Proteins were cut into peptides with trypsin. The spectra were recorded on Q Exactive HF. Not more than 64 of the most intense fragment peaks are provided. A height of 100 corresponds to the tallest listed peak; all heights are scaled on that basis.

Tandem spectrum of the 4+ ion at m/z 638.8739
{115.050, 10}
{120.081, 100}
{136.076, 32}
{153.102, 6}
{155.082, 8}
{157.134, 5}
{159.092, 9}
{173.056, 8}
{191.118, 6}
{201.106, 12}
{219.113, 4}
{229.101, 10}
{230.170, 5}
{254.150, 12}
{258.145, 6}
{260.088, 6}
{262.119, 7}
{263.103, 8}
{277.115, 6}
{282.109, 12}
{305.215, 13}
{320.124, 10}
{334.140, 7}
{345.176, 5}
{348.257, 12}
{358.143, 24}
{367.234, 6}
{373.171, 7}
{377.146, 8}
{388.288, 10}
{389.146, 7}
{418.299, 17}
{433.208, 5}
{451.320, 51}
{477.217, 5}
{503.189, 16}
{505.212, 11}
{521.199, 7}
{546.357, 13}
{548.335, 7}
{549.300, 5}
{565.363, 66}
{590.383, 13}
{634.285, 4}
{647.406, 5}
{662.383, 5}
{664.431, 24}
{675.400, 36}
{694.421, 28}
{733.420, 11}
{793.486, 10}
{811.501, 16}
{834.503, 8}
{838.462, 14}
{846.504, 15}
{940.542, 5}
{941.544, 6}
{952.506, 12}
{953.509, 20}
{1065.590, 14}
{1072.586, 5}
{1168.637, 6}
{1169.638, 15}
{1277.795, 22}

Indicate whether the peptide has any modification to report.
Yes, this peptide carries a TMTpro tag on the N-terminus and a TMTpro tag on K17.

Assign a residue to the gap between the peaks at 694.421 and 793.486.
The distance between the peaks is 99.065, which fits the residue mass of valine (V), 99.068.

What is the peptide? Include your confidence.
(+304.21)-LQEYNIPGVIQSLVGWK(+304.21) (0.99)

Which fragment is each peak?
immonium Y 136.076, immonium W 159.092, int PGV 254.150, tag ion 305.215, int IPGV 367.234, b1 418.299, y1 451.320, b2 546.357, a3 647.406, b3 675.400, y3 694.421, y4 793.486, b4 838.462, b5 952.506, b6 1065.590